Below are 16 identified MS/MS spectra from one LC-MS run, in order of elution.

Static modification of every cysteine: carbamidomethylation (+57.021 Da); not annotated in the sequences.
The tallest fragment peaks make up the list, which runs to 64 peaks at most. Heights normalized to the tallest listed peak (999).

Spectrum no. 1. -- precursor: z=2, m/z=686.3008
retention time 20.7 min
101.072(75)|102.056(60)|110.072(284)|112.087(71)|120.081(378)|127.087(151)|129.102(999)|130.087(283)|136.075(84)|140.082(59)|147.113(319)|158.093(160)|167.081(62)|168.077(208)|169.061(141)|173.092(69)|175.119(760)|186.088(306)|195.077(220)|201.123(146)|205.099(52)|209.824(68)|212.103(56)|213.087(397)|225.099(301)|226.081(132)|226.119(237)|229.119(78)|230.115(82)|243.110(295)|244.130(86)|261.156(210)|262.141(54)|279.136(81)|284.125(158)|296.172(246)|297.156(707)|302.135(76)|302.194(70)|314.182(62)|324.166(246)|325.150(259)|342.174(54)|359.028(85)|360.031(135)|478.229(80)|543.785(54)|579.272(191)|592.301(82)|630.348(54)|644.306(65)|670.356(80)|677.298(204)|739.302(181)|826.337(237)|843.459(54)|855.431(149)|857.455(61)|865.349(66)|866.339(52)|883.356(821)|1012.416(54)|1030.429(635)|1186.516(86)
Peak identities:
| m/z | ion |
|---|---|
| 101.072 | a1 |
| 112.087 | immonium R-NH3 |
| 120.081 | immonium F |
| 158.093 | a2 |
| 168.077 | b2-H2O |
| 169.061 | b2-NH3 |
| 175.119 | y1 |
| 186.088 | b2 |
| 205.099 | int(FG) |
| 225.099 | b3-H2O |
| 226.081 | b3-NH3 |
| 243.110 | b3 |
| 314.182 | a4 |
| 324.166 | b4-H2O |
| 325.150 | b4-NH3 |
| 342.174 | b4 |
| 478.229 | y4 |
| 579.272 | y5 |
| 677.298 | p-H2O++ |
| 739.302 | y6 |
| 826.337 | y7 |
| 865.349 | y8-H2O |
| 866.339 | y8-NH3 |
| 883.356 | y8 |
| 1012.416 | y9-H2O |
| 1030.429 | y9 |
| 1186.516 | y11 |
Proposed sequence: QGGVFGSCTTSDR [secure]
Precursor mass error: -1.0 ppm
Taxon: Phaeodactylum tricornutum
Observed mass: 1370.587 Da

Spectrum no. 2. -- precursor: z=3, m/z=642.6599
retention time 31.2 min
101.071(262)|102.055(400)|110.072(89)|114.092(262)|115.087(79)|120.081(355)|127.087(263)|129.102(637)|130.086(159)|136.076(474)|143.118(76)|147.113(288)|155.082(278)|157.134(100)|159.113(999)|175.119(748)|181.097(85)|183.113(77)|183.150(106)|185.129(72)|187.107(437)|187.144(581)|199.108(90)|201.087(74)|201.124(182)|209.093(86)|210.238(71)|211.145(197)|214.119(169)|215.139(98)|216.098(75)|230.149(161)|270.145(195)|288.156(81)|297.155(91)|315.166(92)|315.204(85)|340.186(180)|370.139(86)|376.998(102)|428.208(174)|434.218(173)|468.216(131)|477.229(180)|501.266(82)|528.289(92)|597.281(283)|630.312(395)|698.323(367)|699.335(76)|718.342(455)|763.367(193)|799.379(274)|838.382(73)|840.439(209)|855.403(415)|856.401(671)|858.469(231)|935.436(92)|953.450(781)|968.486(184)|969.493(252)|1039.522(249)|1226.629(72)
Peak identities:
| m/z | ion |
|---|---|
| 101.071 | immonium Q |
| 102.055 | immonium E |
| 110.072 | immonium H |
| 159.113 | a2 |
| 175.119 | y1 |
| 187.107 | b2 |
| 270.145 | b3-H2O |
| 288.156 | b3 |
| 297.155 | int(QSV-H2O) |
| 315.166 | int(QSV) |
| 428.208 | y7++ |
| 718.342 | y6 |
| 763.367 | y14++ |
| 838.382 | y7-NH3 |
| 855.403 | y7 |
| 968.486 | y8 |
| 1039.522 | y9 |
Proposed sequence: SVTIDGQSVALHGQEQTR [probable]
Precursor mass error: -1.2 ppm
Taxon: Phaeodactylum tricornutum
Observed mass: 1924.958 Da

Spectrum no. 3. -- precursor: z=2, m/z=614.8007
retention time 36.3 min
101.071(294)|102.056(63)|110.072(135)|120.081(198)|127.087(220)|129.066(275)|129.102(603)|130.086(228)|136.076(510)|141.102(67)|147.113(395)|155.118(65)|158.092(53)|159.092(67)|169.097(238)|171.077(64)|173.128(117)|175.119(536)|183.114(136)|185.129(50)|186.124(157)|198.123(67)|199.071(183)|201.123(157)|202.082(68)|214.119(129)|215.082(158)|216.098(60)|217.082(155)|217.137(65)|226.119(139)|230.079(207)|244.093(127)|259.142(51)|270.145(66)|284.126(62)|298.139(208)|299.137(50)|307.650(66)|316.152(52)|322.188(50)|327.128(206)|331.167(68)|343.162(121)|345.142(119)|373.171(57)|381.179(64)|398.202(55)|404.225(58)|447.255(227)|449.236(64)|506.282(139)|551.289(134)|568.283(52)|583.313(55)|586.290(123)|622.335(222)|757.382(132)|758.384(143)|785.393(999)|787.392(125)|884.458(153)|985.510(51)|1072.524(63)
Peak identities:
| m/z | ion |
|---|---|
| 101.071 | a2 |
| 120.081 | immonium F |
| 129.066 | b2 |
| 136.076 | immonium Y |
| 158.092 | y1-NH3 |
| 173.128 | int(TV-CO) |
| 175.119 | y1 |
| 183.114 | int(TV-H2O) |
| 199.071 | int(DT-H2O) |
| 201.123 | int(TV) |
| 216.098 | a3 |
| 217.082 | int(DT) |
| 244.093 | b3 |
| 259.142 | y2-NH3 |
| 298.139 | int(DTV-H2O) |
| 316.152 | int(DTV) |
| 327.128 | b4-H2O |
| 345.142 | b4 |
| 404.225 | y3 |
| 551.289 | y4 |
| 586.290 | y10++ |
| 622.335 | y5 |
| 785.393 | y6 |
| 884.458 | y7 |
| 985.510 | y8 |
Proposed sequence: GADTVYAFQTR [secure]
Precursor mass error: -1.3 ppm
Taxon: Phaeodactylum tricornutum
Observed mass: 1227.587 Da

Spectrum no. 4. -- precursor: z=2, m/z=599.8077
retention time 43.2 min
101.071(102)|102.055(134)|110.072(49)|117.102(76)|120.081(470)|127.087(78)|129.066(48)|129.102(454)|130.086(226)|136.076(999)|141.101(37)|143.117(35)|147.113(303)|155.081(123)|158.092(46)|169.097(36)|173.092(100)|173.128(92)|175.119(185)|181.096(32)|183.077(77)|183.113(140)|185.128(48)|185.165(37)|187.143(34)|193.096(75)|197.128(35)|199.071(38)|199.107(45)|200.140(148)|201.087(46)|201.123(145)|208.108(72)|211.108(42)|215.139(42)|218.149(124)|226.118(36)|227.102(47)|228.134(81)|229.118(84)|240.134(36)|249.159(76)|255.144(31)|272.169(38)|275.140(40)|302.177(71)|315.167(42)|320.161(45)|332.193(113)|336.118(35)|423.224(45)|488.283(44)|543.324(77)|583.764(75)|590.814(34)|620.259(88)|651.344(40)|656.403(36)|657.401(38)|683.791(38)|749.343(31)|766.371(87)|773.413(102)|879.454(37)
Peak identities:
| m/z | ion |
|---|---|
| 129.102 | a2 |
| 130.086 | y1-NH3 |
| 136.076 | immonium Y |
| 147.113 | y1 |
| 200.140 | y2-H2O |
| 201.123 | y2-NH3 |
| 218.149 | y2 |
| 229.118 | int(LD) |
| 315.167 | y3-NH3 |
| 320.161 | b3 |
| 332.193 | y3 |
| 336.118 | int(DYG) |
| 488.283 | y5 |
| 651.344 | y6 |
| 749.343 | y7-NH3 |
| 766.371 | y7 |
| 879.454 | y8 |
Proposed sequence: VGYLDYGVNAK [secure]
Precursor mass error: -1.8 ppm
Taxon: Phaeodactylum tricornutum
Observed mass: 1197.601 Da

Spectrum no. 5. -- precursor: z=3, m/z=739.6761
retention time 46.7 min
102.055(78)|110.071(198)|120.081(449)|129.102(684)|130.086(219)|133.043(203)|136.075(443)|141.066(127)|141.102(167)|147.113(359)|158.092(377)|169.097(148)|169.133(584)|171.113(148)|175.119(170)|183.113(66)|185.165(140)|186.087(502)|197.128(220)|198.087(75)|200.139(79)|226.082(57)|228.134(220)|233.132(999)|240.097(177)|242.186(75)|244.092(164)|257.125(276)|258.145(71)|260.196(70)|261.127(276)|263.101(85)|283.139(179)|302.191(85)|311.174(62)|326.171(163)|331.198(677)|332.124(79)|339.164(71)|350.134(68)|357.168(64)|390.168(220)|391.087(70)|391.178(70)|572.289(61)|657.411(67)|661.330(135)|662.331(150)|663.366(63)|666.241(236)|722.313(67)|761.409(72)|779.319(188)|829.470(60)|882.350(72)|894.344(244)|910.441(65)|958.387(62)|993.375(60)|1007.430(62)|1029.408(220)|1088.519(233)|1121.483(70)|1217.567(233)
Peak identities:
| m/z | ion |
|---|---|
| 102.055 | a1 |
| 129.102 | y1-H2O |
| 130.086 | y1-NH3 |
| 133.043 | immonium C(cam) |
| 147.113 | y1 |
| 226.082 | b2-H2O |
| 244.092 | b2 |
| 258.145 | y2-H2O |
| 339.164 | b3-H2O |
| 390.168 | y6++ |
| 391.178 | y3 |
| 662.331 | b12++ |
| 666.241 | y5 |
| 779.319 | y6 |
| 894.344 | y7 |
| 910.441 | b8-H2O |
| 1007.430 | y8 |
| 1121.483 | y9 |
Proposed sequence: ENLKPVCSPANLDLCDDEK [probable]
Precursor mass error: -1.1 ppm
Taxon: Phaeodactylum tricornutum
Observed mass: 2216.006 Da

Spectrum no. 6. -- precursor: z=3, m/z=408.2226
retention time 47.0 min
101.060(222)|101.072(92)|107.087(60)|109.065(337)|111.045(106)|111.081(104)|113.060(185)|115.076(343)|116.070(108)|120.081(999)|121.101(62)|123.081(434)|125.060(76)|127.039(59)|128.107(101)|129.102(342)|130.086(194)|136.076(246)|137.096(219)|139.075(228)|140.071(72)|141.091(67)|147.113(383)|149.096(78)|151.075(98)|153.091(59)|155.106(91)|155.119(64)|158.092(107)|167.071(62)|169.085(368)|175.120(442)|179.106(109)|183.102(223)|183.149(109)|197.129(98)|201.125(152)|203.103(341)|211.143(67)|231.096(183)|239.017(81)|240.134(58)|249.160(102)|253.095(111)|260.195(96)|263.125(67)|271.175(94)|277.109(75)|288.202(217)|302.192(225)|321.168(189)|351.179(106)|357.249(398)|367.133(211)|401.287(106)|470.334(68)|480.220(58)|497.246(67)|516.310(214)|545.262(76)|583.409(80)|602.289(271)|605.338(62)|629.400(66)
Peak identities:
| m/z | ion |
|---|---|
| 101.072 | immonium Q |
| 158.092 | y1-NH3 |
| 175.120 | y1 |
| 253.095 | b2 |
| 271.175 | y2-NH3 |
| 288.202 | y2 |
| 367.133 | b3 |
| 401.287 | y3 |
| 480.220 | b4 |
| 516.310 | y4 |
Proposed sequence: DHNLQVDILR [probable]
Precursor mass error: -0.5 ppm
Taxon: Phaeodactylum tricornutum
Observed mass: 1221.646 Da

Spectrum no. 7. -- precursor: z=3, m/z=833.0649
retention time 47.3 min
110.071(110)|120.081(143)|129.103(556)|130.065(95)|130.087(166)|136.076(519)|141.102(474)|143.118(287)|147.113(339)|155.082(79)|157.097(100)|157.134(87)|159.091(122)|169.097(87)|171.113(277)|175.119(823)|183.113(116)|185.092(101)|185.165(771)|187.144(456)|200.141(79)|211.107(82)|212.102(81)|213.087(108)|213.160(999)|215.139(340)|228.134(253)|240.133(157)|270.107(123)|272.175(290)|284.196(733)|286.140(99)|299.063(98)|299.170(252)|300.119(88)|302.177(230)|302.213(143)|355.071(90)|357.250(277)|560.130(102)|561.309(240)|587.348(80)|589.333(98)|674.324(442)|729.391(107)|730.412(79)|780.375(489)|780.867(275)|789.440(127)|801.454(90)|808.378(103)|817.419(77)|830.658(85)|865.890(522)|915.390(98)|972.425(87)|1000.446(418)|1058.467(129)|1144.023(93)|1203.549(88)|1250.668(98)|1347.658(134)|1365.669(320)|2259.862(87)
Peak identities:
| m/z | ion |
|---|---|
| 175.119 | y1 |
| 185.165 | a2 |
| 213.160 | b2 |
| 270.107 | int(DGP) |
| 284.196 | b3 |
| 286.140 | int(AVD) |
| 674.324 | y12++ |
| 780.375 | y14++ |
| 801.454 | y6 |
| 865.890 | y16++ |
| 1000.446 | y19++ |
| 1347.658 | y12 |
Proposed sequence: IVAVDGPDGNPDGSTGEDLREIDR [probable]
Precursor mass error: +0.0 ppm
Taxon: Phaeodactylum tricornutum
Observed mass: 2496.173 Da

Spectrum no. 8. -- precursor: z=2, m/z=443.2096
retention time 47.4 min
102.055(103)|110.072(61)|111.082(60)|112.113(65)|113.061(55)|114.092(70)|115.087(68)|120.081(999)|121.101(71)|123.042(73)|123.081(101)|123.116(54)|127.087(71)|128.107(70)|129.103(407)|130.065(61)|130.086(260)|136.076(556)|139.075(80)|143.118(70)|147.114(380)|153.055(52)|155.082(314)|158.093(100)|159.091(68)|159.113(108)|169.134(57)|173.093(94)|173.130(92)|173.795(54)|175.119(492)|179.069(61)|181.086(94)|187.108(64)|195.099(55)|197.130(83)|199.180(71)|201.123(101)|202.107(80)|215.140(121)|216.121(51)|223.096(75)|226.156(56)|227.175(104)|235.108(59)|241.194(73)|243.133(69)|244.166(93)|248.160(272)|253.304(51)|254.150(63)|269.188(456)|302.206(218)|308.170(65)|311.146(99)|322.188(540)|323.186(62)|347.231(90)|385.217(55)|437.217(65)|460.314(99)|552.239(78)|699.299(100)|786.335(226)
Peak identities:
| m/z | ion |
|---|---|
| 120.081 | immonium F |
| 158.093 | y1-NH3 |
| 159.113 | a2 |
| 175.119 | y1 |
| 187.108 | b2 |
| 322.188 | y2 |
| 437.217 | y3 |
| 552.239 | y4 |
| 699.299 | y5 |
| 786.335 | y6 |
Proposed sequence: VSFDDFR [secure]
Precursor mass error: +2.0 ppm
Taxon: Phaeodactylum tricornutum
Observed mass: 884.405 Da

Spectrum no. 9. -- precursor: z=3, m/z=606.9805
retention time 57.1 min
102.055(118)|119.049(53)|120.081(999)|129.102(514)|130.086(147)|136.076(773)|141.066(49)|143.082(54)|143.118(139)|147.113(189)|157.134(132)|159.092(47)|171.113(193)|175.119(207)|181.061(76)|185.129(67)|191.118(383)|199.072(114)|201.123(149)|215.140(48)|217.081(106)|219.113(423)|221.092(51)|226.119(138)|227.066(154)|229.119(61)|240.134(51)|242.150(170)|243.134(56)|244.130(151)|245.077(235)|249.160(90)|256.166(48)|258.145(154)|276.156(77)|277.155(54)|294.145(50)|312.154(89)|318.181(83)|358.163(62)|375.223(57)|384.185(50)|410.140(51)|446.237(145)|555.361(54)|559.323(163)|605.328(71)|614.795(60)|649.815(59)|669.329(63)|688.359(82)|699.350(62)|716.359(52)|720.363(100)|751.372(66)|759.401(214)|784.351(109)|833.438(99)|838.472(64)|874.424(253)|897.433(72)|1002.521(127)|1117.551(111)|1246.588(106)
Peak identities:
| m/z | ion |
|---|---|
| 102.055 | immonium E |
| 120.081 | immonium F |
| 175.119 | y1 |
| 191.118 | a2 |
| 219.113 | b2 |
| 242.150 | int(AVA) |
| 256.166 | int(AAL) |
| 318.181 | b3 |
| 446.237 | y4 |
| 559.323 | y5 |
| 614.795 | y11-H2O++ |
| 688.359 | y6 |
| 751.372 | y14++ |
| 759.401 | y7 |
| 874.424 | y8 |
| 1002.521 | y9 |
| 1117.551 | y10 |
| 1246.588 | y11 |
Proposed sequence: FAVAALEDKDAELAAER [secure]
Precursor mass error: +2.0 ppm
Taxon: Phaeodactylum tricornutum
Observed mass: 1817.920 Da
Likely co-fragmented peptide: EDIYGTDKIDFM(+15.99)VEK, charge 3, m/z 606.95; its peaks: y1 147.113, b2 245.077, y2 276.156, b3 358.163, y3 375.223, y5 669.329, y6 784.351, y7 897.433

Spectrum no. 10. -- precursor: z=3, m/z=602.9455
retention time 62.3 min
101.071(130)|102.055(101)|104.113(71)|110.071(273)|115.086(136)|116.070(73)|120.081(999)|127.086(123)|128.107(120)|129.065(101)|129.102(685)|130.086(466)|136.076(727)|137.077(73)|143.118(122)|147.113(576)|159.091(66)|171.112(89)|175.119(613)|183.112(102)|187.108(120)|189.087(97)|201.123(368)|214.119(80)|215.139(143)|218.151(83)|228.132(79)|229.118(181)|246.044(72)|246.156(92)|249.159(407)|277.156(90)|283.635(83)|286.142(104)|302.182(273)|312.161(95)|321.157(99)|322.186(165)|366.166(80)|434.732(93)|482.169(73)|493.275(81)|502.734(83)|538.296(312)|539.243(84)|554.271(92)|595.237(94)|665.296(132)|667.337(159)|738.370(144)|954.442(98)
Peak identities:
| m/z | ion |
|---|---|
| 101.071 | a2 |
| 102.055 | immonium E |
| 129.065 | b2 |
| 136.076 | immonium Y |
| 175.119 | y1 |
| 228.132 | b3 |
| 321.157 | y2-NH3 |
| 538.296 | y4 |
| 667.337 | y5 |
| 738.370 | y6 |
| 954.442 | y8 |
Proposed sequence: AGVEYSVM(+15.99)DTAESLYR [probable]
Precursor mass error: +0.3 ppm
Taxon: Phaeodactylum tricornutum
Observed mass: 1805.815 Da

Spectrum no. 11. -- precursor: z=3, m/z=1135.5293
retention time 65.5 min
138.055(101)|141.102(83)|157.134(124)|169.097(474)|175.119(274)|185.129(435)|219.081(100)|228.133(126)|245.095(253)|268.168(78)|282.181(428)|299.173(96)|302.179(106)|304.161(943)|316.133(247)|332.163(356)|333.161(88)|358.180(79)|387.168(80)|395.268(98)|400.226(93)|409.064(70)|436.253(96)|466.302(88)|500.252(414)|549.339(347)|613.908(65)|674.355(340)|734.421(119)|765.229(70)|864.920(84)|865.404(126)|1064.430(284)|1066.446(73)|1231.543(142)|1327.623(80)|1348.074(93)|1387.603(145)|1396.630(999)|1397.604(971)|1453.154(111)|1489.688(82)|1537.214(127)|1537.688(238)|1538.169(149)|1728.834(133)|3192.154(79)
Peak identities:
| m/z | ion |
|---|---|
| 141.102 | int(PA-CO) |
| 157.134 | a2 |
| 169.097 | int(PA) |
| 175.119 | y1 |
| 185.129 | b2 |
| 219.081 | int(AM(+15.99)) |
| 245.095 | int(M(+15.99)P) |
| 268.168 | b3-CH4SO |
| 282.181 | int(PAL) |
| 304.161 | y2 |
| 316.133 | int(AM(+15.99)P) |
| 332.163 | b3 |
| 387.168 | int(AM(+15.99)PA) |
| 436.253 | b5-CH4SO |
| 500.252 | b5 |
| 549.339 | b6-CH4SO |
| 674.355 | y5 |
| 864.920 | y15++ |
| 1348.074 | y27++ |
| 1387.603 | y28-H2O++ |
| 1396.630 | y28++ |
| 1453.154 | y29++ |
| 1537.214 | y31++ |
| 1728.834 | y15 |
Proposed sequence: IAM(+15.99)PALPSFGGGGGASSSDNPSSPLESQDVRDER [probable]
Precursor mass error: +2.2 ppm
Taxon: Phaeodactylum tricornutum
Observed mass: 3403.566 Da

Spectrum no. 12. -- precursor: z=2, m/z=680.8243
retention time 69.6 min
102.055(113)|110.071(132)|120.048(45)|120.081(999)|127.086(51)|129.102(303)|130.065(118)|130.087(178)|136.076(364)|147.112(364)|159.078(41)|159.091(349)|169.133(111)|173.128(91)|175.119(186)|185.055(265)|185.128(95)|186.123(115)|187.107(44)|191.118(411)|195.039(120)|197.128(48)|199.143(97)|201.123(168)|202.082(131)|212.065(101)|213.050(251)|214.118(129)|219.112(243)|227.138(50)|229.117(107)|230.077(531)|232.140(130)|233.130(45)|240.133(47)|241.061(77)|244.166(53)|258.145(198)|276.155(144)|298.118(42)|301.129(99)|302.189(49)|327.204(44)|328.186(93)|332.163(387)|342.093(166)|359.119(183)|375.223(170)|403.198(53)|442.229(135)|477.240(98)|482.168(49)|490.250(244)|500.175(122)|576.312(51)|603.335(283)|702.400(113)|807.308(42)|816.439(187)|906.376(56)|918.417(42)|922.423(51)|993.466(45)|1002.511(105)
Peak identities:
| m/z | ion |
|---|---|
| 102.055 | immonium E |
| 129.102 | y1-H2O |
| 130.087 | y1-NH3 |
| 147.112 | y1 |
| 159.091 | immonium W |
| 202.082 | a2 |
| 212.065 | b2-H2O |
| 213.050 | b2-NH3 |
| 230.077 | b2 |
| 258.145 | y2-H2O |
| 276.155 | y2 |
| 327.204 | int(NVL) |
| 328.186 | int(VLD) |
| 342.093 | b3-NH3 |
| 359.119 | b3 |
| 375.223 | y3 |
| 442.229 | int(NVLD) |
| 490.250 | y4 |
| 603.335 | y5 |
| 702.400 | y6 |
| 816.439 | y7 |
Proposed sequence: DNEWNVLDVEK [secure]
Precursor mass error: +2.5 ppm
Taxon: Phaeodactylum tricornutum
Observed mass: 1359.634 Da

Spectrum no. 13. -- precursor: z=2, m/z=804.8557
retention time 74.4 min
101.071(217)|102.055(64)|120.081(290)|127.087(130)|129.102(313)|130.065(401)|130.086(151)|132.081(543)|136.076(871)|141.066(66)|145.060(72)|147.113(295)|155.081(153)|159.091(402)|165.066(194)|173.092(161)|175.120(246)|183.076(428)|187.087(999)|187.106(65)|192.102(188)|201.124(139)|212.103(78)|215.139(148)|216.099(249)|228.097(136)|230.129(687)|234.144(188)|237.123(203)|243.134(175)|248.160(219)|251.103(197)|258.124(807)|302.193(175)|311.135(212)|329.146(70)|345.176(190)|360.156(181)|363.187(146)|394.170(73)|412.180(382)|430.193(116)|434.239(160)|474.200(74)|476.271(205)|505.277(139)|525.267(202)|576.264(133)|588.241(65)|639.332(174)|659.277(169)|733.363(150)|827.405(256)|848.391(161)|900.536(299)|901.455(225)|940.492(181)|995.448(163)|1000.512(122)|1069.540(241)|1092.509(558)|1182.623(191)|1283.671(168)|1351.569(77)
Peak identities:
| m/z | ion |
|---|---|
| 120.081 | immonium F |
| 129.102 | y1-H2O |
| 130.086 | y1-NH3 |
| 147.113 | y1 |
| 159.091 | immonium W |
| 230.129 | a2 |
| 248.160 | y2 |
| 258.124 | b2 |
| 360.156 | int(DPF) |
| 434.239 | y3 |
| 474.200 | int(PFDN) |
| 505.277 | y4 |
| 588.241 | int(PFDNN) |
| 659.277 | int(PFDNNA) |
| 733.363 | y6 |
| 848.391 | y7 |
| 995.448 | y8 |
| 1092.509 | y9 |
Proposed sequence: AWSGDPFDNNAWTK [secure]
Precursor mass error: -2.3 ppm
Taxon: Phaeodactylum tricornutum
Observed mass: 1607.697 Da

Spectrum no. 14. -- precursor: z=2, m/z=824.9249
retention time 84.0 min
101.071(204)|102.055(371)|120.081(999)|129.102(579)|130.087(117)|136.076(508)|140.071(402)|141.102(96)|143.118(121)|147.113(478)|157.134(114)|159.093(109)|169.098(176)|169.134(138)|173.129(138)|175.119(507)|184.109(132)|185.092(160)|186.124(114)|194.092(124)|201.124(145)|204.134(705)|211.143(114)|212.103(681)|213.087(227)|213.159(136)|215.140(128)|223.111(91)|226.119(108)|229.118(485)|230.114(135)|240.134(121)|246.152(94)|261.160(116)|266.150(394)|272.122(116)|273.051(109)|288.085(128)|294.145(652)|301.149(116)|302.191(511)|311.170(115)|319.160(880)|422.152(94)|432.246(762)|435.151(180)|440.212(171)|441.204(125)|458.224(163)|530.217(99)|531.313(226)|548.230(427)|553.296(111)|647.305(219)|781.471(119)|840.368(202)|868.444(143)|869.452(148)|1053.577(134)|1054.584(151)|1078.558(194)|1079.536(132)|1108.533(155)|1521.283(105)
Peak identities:
| m/z | ion |
|---|---|
| 101.071 | a1 |
| 102.055 | immonium E |
| 120.081 | immonium F |
| 129.102 | y1-H2O |
| 130.087 | y1-NH3 |
| 147.113 | y1 |
| 173.129 | int(TV-CO) |
| 186.124 | y2-H2O |
| 201.124 | int(TV) |
| 204.134 | y2 |
| 212.103 | b2-H2O |
| 213.087 | b2-NH3 |
| 213.159 | int(LV) |
| 229.118 | int(VE) |
| 230.114 | b2 |
| 261.160 | int(FL) |
| 288.085 | int(DGD) |
| 301.149 | y3-H2O |
| 311.170 | b3-H2O |
| 319.160 | y3 |
| 432.246 | y4 |
| 435.151 | int(DGDF) |
| 440.212 | b4-H2O |
| 441.204 | b4-NH3 |
| 458.224 | b4 |
| 531.313 | y5 |
| 553.296 | b5-H2O |
| 840.368 | b8-H2O |
Proposed sequence: QTVEIDGDFLVLDGK [secure]
Precursor mass error: -0.2 ppm
Taxon: Phaeodactylum tricornutum
Observed mass: 1647.835 Da

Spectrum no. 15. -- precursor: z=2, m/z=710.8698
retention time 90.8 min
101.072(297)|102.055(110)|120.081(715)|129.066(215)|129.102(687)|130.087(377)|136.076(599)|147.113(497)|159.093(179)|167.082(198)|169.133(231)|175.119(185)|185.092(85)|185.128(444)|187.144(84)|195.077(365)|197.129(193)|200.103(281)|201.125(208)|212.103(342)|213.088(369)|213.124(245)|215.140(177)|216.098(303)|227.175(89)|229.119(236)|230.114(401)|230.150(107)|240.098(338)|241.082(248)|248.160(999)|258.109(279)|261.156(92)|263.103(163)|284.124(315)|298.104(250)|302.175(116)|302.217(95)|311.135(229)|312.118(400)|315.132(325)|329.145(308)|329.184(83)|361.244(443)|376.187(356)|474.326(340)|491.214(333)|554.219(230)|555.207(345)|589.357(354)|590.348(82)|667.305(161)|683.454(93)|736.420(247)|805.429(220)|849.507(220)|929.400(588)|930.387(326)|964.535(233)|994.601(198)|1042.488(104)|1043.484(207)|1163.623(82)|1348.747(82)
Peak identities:
| m/z | ion |
|---|---|
| 101.072 | a1 |
| 102.055 | immonium E |
| 120.081 | immonium F |
| 129.102 | y1-H2O |
| 130.087 | y1-NH3 |
| 147.113 | y1 |
| 187.144 | int(IT-CO) |
| 197.129 | int(IT-H2O) |
| 200.103 | int(AQ) |
| 201.125 | int(DL-CO) |
| 215.140 | int(IT) |
| 227.175 | int(II) |
| 229.119 | int(DL) |
| 230.114 | a2 |
| 230.150 | y2-H2O |
| 240.098 | b2-H2O |
| 241.082 | b2-NH3 |
| 248.160 | y2 |
| 258.109 | b2 |
| 263.103 | int(FD) |
| 311.135 | b3-H2O |
| 312.118 | b3-NH3 |
| 315.132 | int(AQD) |
| 329.145 | b3 |
| 361.244 | y3 |
| 376.187 | int(DLF) |
| 474.326 | y4 |
| 491.214 | int(DLFD) |
| 554.219 | b5-H2O |
| 555.207 | b5-NH3 |
| 589.357 | y5 |
| 667.305 | b6-H2O |
| 736.420 | y6 |
| 849.507 | y7 |
| 929.400 | b8-H2O |
| 930.387 | b8-NH3 |
| 964.535 | y8 |
| 1042.488 | b9-H2O |
| 1163.623 | y10 |
Proposed sequence: QEAQDLFDIITK [secure]
Precursor mass error: +0.3 ppm
Taxon: Phaeodactylum tricornutum
Observed mass: 1419.725 Da

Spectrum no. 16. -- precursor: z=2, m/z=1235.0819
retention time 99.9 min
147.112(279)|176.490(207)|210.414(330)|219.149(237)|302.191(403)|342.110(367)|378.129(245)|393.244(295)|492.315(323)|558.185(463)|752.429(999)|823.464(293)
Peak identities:
| m/z | ion |
|---|---|
| 147.112 | y1 |
| 378.129 | b3 |
| 393.244 | y3 |
| 492.315 | y4 |
| 752.429 | y6 |
| 823.464 | y7 |
Proposed sequence: ETM(+15.99)ESIGYDVYGGIDAPYVFVK [probable]
Precursor mass error: +1.4 ppm
Taxon: Phaeodactylum tricornutum
Observed mass: 2468.149 Da

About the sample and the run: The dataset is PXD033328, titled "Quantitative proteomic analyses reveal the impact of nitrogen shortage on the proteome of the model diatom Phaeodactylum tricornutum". Sample origin: Phaeodactylum tricornutum. The study provides a reference proteome of the model diatom Phaeodactylum tricornutum under nitrogen shortage. Cells were grown for 7 days in triplicate flasks in nitrogen-rich (10N10P) or nitrate-free (00N10P) artificial seawater medium, and proteomes were compared by label-free quantitative proteomics. Sample details: strain: Pt1 CCMP2561; material: cells; time: 7 days. The digesting enzyme was trypsin. MS/MS on Q Exactive HF, fragmentation by HCD.